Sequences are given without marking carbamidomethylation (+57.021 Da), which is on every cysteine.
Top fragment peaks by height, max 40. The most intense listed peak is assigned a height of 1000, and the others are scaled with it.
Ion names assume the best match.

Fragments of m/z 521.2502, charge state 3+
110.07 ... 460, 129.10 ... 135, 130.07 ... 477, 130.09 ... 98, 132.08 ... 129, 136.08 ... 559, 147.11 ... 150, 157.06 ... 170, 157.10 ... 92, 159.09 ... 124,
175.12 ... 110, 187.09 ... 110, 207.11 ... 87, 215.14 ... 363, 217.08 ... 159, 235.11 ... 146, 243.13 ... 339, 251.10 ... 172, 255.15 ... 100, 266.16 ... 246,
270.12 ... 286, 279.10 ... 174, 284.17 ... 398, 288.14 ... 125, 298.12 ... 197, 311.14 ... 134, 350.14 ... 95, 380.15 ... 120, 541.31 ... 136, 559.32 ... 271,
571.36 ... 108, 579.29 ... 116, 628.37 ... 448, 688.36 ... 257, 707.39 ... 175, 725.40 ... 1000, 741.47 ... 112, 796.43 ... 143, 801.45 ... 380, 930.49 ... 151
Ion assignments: 147.11 y1, 284.17 y2, 541.31 y5, 725.40 y7, 796.43 y8, 129.10 y1-H2O, 130.09 y1-NH3, 266.16 y2-H2O, 707.39 y7-H2O, 298.12 b2-H2O, 288.14 a2, 350.14 internal DYA, 380.15 internal TDY, 579.29 internal PSSGIH, 110.07 Imm-H, 136.08 Imm-Y, 159.09 Imm-W
Possible peptides:
1. EWTDYAAPSSGIHK | 90%
Elemental formula: C70H100N18O23
Calculated monoisotopic mass: 1560.7209 Da
Error: +5.1 ppm
Share of listed intensity explained: 47%
Backbone bonds with an ion: 5 of 13
Precursor neutral mass: 1560.729 Da
Order not fixed by the main ion series: E1-A6, P8-S9, S10-I12

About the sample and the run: Recorded for this sample: material: cell pellet. Digestion enzyme: trypsin. The instrument was Q Exactive.